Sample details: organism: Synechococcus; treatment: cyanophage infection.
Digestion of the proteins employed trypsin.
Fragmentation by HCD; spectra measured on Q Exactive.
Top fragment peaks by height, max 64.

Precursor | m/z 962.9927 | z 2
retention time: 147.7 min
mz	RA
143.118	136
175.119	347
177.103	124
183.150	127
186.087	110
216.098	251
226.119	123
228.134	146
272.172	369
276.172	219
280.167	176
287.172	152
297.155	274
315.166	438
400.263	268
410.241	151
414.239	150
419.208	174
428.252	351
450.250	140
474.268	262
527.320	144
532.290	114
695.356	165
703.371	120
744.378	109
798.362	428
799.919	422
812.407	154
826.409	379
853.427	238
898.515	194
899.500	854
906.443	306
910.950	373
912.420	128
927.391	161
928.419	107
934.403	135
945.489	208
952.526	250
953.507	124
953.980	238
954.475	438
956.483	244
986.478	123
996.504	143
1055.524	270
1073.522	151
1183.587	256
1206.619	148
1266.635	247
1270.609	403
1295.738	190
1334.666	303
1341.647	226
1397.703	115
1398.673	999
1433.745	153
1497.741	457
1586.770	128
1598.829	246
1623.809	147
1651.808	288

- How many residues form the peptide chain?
  Residue count: 19.

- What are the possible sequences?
  GGSLIVGASQTTGTYLM(ox)PR - 0.98

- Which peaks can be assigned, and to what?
  175.12 y1, 216.10 int GAS, 228.13 int VGA, 272.17 y2, 287.17 a4, 297.16 b4-H2O, 315.17 b4, 410.24 b5-H2O, 419.21 y3, 428.25 b5, 527.32 b6, 532.29 y4, 695.36 y5, 853.43 y7, 953.51 b11-H2O, 953.98 prec-H2O(2+), 954.48 y8, 1055.52 y9, 1183.59 y10, 1206.62 y11-CH4SO, 1270.61 y11, 1334.67 y13-CH4SO, 1341.65 y12, 1398.67 y13, 1433.75 y14-CH4SO, 1497.74 y14

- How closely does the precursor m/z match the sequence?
  The theoretical m/z is 962.9935, which gives an error of -0.8 ppm.

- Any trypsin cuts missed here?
  No missed cleavages.

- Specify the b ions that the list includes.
  b4, b5 and b6.